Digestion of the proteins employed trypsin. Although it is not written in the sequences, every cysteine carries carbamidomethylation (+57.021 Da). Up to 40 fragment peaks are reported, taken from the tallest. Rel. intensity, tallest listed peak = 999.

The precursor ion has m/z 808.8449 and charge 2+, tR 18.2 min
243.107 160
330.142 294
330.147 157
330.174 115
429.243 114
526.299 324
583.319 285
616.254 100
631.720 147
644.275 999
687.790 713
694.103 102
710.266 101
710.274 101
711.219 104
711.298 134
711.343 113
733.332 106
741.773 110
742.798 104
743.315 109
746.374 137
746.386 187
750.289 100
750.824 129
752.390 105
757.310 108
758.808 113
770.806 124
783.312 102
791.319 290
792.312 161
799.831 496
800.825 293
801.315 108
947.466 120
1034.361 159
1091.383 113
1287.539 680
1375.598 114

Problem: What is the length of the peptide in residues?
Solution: Number of residues: 14.

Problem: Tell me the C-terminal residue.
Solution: K = lysine.

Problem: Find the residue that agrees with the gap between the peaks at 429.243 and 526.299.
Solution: The match is proline (P): gap 97.056, residue mass 97.053.

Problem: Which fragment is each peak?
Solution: 429.243 = y4 | 526.299 = y5 +P | 583.319 = y6 +G | 746.386 = y7 +Y | 947.466 = y9 +SN | 1287.539 = y11 +PY[+79.9663] | 644.275 = y11++ | 687.790 = y12++ +S | 243.107 = b2 +NQ | 330.142 = b3 +S | 1034.361 = b8 | 1091.383 = b9 +G | 743.315 = y13-NH3++ | 799.831 = precursor-H2O++

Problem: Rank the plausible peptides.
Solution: NQSPY[+79.9663]SNYGPPQGK
Match confidence: 0.98